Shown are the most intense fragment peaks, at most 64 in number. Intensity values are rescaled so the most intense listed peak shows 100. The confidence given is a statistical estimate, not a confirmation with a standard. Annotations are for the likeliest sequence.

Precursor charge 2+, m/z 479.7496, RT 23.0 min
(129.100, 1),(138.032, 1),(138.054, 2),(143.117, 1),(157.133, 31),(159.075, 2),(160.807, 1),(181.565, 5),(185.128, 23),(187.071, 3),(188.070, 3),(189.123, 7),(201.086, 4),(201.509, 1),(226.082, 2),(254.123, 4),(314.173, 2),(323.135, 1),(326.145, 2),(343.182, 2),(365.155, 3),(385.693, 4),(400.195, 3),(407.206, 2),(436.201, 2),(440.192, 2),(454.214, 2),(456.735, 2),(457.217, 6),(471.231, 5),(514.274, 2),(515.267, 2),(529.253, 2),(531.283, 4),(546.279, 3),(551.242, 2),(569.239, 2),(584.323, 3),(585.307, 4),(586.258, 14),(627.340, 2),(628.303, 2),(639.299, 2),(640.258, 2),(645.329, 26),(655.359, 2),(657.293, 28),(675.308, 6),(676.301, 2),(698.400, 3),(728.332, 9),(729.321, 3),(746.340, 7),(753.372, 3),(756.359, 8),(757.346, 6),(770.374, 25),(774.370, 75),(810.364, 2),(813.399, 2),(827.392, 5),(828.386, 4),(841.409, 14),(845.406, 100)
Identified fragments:
| m/z | ion |
|---|---|
| 189.123 | y2 +AV |
| 531.283 | y5 +RAD |
| 645.329 | y6 +N |
| 774.370 | y7 +E |
| 845.406 | y8 +A |
| 185.128 | b2 +IA |
| 314.173 | b3 +E |
| 584.323 | b5 +NR |
| 655.359 | b6 +A |
| 770.374 | b7 +D |
| 385.693 | b7(2+) |
| 841.409 | b8 +A |
| 628.303 | y6-17 |
| 756.359 | y7-18 |
| 757.346 | y7-17 |
| 827.392 | y8-18 |
| 828.386 | y8-17 |
| 157.133 | a2 |
| 471.231 | precursor-17(2+) |
| 159.075 | int(AD-28) |
| 187.071 | int(AD) |
| 201.086 | int(AE) |
| 400.195 | int(ENR) |
Sequence: IAENRADAV
Probability correct: 0.99
Modified residues: none
Theoretical neutral mass: 957.4880 Da
Bonds covered: 8 of 8
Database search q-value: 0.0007
From protein: Lactotransferrin (LTF, P02788)
Protein positions: 68-76
Protein's organism: Homo sapiens
Measured neutral mass: 957.485 Da
Order not fixed by the main ion series: none

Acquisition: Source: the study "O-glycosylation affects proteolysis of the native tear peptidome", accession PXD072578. Species of origin: Homo sapiens. Recorded for this sample: material: tear fluid; extract: endogenous peptides (10 kDa filtrate). No enzymatic digestion preceded the measurement of these peptides. Which instrument and fragmentation? Orbitrap Eclipse and HCD.